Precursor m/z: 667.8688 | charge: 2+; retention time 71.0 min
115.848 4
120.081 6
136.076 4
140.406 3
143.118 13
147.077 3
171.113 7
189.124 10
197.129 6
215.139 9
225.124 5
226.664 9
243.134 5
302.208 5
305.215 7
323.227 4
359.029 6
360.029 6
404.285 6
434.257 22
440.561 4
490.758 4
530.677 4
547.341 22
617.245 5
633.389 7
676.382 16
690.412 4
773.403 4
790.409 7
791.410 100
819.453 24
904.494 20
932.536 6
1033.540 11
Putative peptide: [TMTpro]-ELEDLELGL
Match probability: 0.50
Alternative assignments: [TMTpro]-ELEDLELGI (0.50)
The sequence fits with Ile and with Leu.
Precursor neutral mass: 1333.723 Da
Identified fragments for the leading candidate:
- b4, 791.410
- b2, 547.341
- b1, 434.257
- b5, 904.494
- b3, 676.382
- b6, 1033.540
- y2, 189.124
- internal-LE-CO, 215.139
- whole tag, 305.215
- y2-H2O, 171.113
- internal-LE, 243.134
- internal-LE-H2O, 225.124
- y3, 302.208
- b4-H2O, 773.403

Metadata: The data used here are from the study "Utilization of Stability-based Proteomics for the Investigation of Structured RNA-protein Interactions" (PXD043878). The sample was taken from Homo sapiens. The proteins were cleaved with trypsin. Instrument: Orbitrap Exploris 480, HCD.